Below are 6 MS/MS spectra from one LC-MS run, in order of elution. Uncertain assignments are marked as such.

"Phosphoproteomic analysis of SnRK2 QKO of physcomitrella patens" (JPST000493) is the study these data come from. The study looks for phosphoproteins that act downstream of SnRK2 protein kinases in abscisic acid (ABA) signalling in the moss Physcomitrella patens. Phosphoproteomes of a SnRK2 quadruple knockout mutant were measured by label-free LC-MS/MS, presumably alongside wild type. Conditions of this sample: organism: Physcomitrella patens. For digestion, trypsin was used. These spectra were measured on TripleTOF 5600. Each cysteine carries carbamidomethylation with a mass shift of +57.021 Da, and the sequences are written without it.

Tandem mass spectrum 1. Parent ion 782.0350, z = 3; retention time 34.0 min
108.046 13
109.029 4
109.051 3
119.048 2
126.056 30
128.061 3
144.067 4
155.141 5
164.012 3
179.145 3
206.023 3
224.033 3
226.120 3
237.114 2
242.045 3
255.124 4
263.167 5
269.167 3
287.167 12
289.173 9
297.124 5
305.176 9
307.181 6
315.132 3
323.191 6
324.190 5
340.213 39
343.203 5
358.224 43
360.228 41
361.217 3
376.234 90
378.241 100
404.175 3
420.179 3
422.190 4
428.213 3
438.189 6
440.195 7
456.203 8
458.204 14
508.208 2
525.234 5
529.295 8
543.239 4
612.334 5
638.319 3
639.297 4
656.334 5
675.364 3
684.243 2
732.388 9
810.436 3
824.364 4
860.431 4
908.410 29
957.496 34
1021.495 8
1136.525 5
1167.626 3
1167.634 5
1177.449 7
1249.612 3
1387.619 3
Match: FSPHTNSAPS[Phospho]APLPQGGFGAPAR
Conf.: 40%
Next best: FSPHTNS[Phospho]APSAPLPQGGFGAPAR, 30%; FS[Phospho]PHTNSAPSAPLPQGGFGAPAR, 15%
The fragments leave the site open.
Explained peaks for the leading candidate: 343.203 (y3) | 675.364 (y7) | 732.388 (y8) | 824.364 (b8-H2O) | 860.431 (y9) | 957.496 (y10) | 1167.626 (y12) | 1177.449 (b11) | 1387.619 (b13)

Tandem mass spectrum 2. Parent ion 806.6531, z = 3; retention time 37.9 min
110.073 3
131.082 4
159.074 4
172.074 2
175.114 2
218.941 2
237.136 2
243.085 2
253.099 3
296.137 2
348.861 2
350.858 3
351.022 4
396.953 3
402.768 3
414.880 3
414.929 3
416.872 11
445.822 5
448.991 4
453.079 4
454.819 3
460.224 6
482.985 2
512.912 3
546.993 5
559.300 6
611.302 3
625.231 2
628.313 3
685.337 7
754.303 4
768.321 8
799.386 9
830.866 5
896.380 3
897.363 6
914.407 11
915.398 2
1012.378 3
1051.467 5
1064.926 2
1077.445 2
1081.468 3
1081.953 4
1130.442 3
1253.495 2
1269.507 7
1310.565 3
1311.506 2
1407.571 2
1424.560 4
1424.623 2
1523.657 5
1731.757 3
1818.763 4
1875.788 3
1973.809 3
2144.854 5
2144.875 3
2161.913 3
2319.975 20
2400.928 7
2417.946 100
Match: SADGNGSAHVNGSDHDNGS[Phospho]VNGNR
Conf.: 99%
Next best: none
Modifications: phosphorylation on S19
Explained peaks: 110.073 (Imm-H) | 131.082 (a2) | 159.074 (b2) | 296.137 (int. SAH) | 460.224 (y4) | 559.300 (y5) | 628.313 (y6-H3PO4) | 685.337 (y7-H3PO4) | 799.386 (y8-H3PO4) | 830.866 (y16-H3PO4²⁺) | 896.380 (b10) | 897.363 (y8) | 914.407 (y9-H3PO4) | 1012.378 (y9) | 1051.467 (y10-H3PO4) | 1081.468 (y22-H3PO4²⁺) | 1130.442 (y22²⁺) | 1269.507 (b14) | 1310.565 (y13-H3PO4) | 1523.657 (y15-H3PO4) | 1731.757 (y17-H3PO4) | 1818.763 (y18-H3PO4) | 1875.788 (y19-H3PO4) | 1973.809 (y19) | 2144.854 (y21) | 2161.913 (y22-H3PO4) | 2417.946 (precursor)

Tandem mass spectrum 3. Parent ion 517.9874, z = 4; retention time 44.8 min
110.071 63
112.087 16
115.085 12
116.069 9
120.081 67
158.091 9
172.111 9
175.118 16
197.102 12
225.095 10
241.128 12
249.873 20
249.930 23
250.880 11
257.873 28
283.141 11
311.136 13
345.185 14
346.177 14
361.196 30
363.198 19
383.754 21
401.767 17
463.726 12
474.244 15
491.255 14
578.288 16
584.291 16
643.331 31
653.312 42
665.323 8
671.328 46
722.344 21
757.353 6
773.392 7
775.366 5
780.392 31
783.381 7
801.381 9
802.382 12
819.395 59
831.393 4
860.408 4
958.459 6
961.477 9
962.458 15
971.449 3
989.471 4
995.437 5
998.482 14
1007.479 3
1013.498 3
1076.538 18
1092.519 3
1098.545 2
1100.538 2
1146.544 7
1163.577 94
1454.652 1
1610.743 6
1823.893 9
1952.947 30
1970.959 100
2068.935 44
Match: FGRPGS[Phospho]SHSTRPGSSQSTR
Conf.: 80%
Next best: FGRPGSS[Phospho]HSTRPGSSQSTR, 15%
The fragments leave the site open.
Explained peaks for the leading candidate: 110.071 (Imm-H) | 112.087 (Imm-R-NH3) | 120.081 (Imm-F) | 158.091 (y1-NH3) | 175.118 (y1) | 345.185 (y3-H2O) | 346.177 (y3-NH3) | 361.196 (b3) | 363.198 (y3) | 491.255 (y4) | 578.288 (y5) | 584.291 (b6-H3PO4) | 665.323 (y6) | 671.328 (b7-H3PO4) | 722.344 (y7) | 757.353 (y15-H3PO4²⁺) | 801.381 (y8-H2O) | 819.395 (y8) | 958.459 (y9-NH3) | 1076.538 (y10) | 1146.544 (y11-NH3) | 1163.577 (y11) | 1610.743 (y16-H3PO4) | 1823.893 (y18-H3PO4) | 2068.935 (precursor)

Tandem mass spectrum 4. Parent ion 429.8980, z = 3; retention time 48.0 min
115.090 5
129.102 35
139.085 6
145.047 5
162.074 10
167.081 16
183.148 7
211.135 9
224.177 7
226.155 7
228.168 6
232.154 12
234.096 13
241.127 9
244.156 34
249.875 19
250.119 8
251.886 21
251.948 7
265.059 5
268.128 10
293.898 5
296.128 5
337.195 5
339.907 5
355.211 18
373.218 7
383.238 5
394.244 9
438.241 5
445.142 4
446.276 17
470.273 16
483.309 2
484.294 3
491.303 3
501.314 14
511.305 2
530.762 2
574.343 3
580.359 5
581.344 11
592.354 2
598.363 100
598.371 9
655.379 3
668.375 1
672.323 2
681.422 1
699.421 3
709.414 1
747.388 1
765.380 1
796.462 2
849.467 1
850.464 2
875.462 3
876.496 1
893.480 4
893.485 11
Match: KVPS[Phospho]PTPTRPK
Conf.: 90%
Next best: none
Modifications: phosphorylation on S4
Explained peaks: 129.102 (y1-H2O) | 226.155 (y2-H2O) | 228.168 (b2) | 383.238 (y3-NH3) | 394.244 (b4-H3PO4) | 483.309 (y4-H2O) | 484.294 (y4-NH3) | 491.303 (b5-H3PO4) | 501.314 (y4) | 530.762 (y9²⁺) | 580.359 (y5-H2O) | 581.344 (y5-NH3) | 592.354 (b6-H3PO4) | 598.371 (y5) | 672.323 (b6-H2O) | 699.421 (y6) | 796.462 (y7)

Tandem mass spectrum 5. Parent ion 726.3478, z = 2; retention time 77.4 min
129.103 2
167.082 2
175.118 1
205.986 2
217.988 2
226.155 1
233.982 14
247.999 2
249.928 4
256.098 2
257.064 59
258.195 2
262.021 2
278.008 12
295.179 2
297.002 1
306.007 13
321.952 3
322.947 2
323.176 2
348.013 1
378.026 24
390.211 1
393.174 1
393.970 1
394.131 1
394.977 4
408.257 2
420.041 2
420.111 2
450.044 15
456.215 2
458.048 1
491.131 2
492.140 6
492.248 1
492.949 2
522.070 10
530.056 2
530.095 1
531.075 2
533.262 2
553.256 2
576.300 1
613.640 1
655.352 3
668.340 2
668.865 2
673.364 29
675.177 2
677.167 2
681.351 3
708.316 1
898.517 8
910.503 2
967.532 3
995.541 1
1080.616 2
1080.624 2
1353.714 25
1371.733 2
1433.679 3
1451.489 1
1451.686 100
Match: GSELS[Phospho]PKPSVTNR
Conf.: 90%
Next best: none
Modifications: phosphorylation on S5
Explained peaks: 175.118 (y1) | 390.211 (y3) | 456.215 (b5-H3PO4) | 533.262 (y9²⁺) | 553.256 (b6-H3PO4) | 576.300 (y5) | 655.352 (y6-H2O) | 673.364 (y6) | 681.351 (b7-H3PO4) | 898.517 (y8) | 967.532 (y9-H3PO4) | 1080.616 (y10-H3PO4) | 1451.686 (precursor)

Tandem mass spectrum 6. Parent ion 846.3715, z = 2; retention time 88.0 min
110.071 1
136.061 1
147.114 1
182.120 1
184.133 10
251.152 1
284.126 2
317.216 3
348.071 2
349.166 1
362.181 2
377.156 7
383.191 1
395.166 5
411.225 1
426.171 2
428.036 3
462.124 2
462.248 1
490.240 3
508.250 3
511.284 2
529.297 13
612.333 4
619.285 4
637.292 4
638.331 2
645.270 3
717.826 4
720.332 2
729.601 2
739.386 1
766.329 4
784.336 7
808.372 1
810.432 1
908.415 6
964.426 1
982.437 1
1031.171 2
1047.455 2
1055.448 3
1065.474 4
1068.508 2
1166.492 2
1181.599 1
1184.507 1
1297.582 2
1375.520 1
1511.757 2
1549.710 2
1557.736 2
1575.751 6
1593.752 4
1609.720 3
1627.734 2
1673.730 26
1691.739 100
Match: EQHLEM[Oxidation]PTT[Phospho]PDAVK
Conf.: 99%
Next best: none
Modifications: oxidation on M6 and phosphorylation on T9
Explained peaks: 110.071 (Imm-H) | 147.114 (y1) | 284.126 (int. PDA) | 317.216 (y3) | 377.156 (b3-H2O) | 383.191 (int. PDAV) | 395.166 (b3) | 490.240 (b4-H2O) | 508.250 (b4) | 511.284 (y5-H2O) | 529.297 (y5) | 612.333 (y6-H3PO4) | 619.285 (b5-H2O) | 637.292 (b5) | 717.826 (y12²⁺) | 720.332 (b6-CH4SO) | 766.329 (b6-H2O) | 784.336 (b6) | 810.432 (y8-H3PO4) | 908.415 (y8) | 964.426 (b8-H2O) | 982.437 (b8) | 1055.448 (y9) | 1065.474 (b9-H3PO4) | 1166.492 (y10-H2O) | 1184.507 (y10) | 1297.582 (y11) | 1375.520 (b11) | 1691.739 (precursor)